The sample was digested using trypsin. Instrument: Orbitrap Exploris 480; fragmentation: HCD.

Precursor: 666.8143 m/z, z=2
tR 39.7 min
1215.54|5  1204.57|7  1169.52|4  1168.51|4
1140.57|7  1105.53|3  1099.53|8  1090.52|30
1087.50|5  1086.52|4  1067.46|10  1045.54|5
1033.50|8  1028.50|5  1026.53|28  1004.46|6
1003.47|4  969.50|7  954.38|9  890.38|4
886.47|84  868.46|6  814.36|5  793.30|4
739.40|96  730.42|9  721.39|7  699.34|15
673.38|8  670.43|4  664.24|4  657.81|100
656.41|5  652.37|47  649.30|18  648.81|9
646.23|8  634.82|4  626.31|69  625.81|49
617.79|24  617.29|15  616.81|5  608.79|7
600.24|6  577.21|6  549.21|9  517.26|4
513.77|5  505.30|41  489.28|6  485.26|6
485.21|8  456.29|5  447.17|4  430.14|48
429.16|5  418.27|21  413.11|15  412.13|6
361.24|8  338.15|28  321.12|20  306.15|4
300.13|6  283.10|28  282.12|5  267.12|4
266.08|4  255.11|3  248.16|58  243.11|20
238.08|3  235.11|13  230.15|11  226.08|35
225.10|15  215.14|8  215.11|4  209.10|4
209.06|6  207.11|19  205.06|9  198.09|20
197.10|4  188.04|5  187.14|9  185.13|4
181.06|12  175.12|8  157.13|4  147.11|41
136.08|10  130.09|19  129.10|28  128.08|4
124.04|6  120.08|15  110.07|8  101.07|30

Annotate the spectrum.
147.11: y1 +K
248.16: y2 +T
361.24: y3 +L
418.27: y4 +G
505.30: y5 +S
652.37: y6 +F
739.40: y7 +S
886.47: y8 +F
1033.50: y9 +M(ox)
517.26: y9++
1090.52: y10 +G
1204.57: y11 +N
243.11: b2 +QN
300.13: b3 +G
447.17: b4 +M(ox)
129.10: y1-H2O
130.09: y1-NH3
230.15: y2-H2O
721.39: y7-H2O
868.46: y8-H2O
969.50: y9-CH4SO
485.26: y9-CH4SO++
1026.53: y10-CH4SO
1140.57: y11-CH4SO
225.10: b2-H2O
226.08: b2-NH3
282.12: b3-H2O
283.10: b3-NH3
429.16: b4-H2O
430.14: b4-NH3
577.21: b5-NH3
664.24: b6-NH3
954.38: b9-H2O
1067.46: b10-H2O
1168.51: b11-H2O
101.07: a1
215.11: a2
634.82: p-CH4SO++
657.81: p-H2O++
187.14: internal LT-CO
205.06: internal GM(ox)
207.11: internal FS-CO
215.14: internal LT
235.11: internal FS
120.08: immonium F
1169.52: b11-H2O isotope

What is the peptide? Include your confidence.
QNGM(ox)FSFSGLTK [99%]

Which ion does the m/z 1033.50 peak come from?
The signal at m/z 1033.50 is annotated y9: the last 9 residues (MFSFSGLTK), charge 1+.

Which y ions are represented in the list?
y1, y2, y3, y4, y5, y6, y7, y8, y9, y10 and y11.

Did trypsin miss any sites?
None present.